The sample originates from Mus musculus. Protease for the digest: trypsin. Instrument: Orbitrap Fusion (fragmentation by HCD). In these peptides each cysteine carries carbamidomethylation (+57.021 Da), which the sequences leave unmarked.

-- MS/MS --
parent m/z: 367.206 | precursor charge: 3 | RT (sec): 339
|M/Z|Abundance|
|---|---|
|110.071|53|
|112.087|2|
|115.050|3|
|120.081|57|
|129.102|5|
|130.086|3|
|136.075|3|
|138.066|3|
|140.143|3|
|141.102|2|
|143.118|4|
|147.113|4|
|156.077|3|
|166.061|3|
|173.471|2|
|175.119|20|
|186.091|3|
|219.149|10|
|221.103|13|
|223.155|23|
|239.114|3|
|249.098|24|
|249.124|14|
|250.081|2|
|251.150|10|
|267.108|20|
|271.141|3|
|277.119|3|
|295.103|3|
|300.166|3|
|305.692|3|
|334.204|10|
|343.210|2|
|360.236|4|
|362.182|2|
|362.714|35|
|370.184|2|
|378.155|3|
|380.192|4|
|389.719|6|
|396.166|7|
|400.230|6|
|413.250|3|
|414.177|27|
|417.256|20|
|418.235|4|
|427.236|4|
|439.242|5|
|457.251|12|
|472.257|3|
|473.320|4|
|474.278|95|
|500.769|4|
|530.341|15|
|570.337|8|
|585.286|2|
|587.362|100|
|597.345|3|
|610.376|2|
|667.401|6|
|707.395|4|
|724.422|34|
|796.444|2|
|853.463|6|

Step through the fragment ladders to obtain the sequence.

The precursor's neutral mass is 1098.596 Da, given m/z 367.206 and charge 3+.

y ladder, starting at 19.018 for water plus a proton, read from the C-terminus:
y1 175.119: +156.101 = R
y ion 417.256: +242.137 = a mass that would fit E + L/I, or K + N
y ion 474.278: +57.022 = G
y ion 587.362: +113.084 = L/I
y ion 724.422: +137.060 = H
y ion 853.463: +129.041 = E
Whole peptide (MH+) minus the last y ion: 246.14 = a mass that would fit F + V

Result: [246.14]EHLG[242.137]R, incomplete where a mass is shown. L is written for L/I.

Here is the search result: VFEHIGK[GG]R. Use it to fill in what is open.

- VF: calculated 246.137, observed 246.14
- K[GG]: calculated 242.138, observed 242.137
Calculated mass 1098.593 Da; observed 1098.596 Da.

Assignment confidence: 99%
Annotated peaks:
immonium H	110.071
immonium R-NH3	112.087
immonium F	120.081
y1	175.119
a2	219.149
HI-CO internal	223.155
EH-CO internal	239.114
EH-H2O internal	249.098
FE-CO internal	249.124
HI internal	251.150
EH internal	267.108
FE internal	277.119
GK[GG] internal	300.166
EHI-H2O internal	362.182
y5(2+)	362.714
EHI internal	380.192
FEH-H2O internal	396.166
y2-NH3	400.230
IGK[GG] internal	413.250
FEH internal	414.177
y2	417.256
y6-H2O(2+)	418.235
y6(2+)	427.236
y3-NH3	457.251
y3	474.278
y7(2+)	500.769
y4-NH3	570.337
y4	587.362
y5-NH3	707.395
y5	724.422
y6	853.463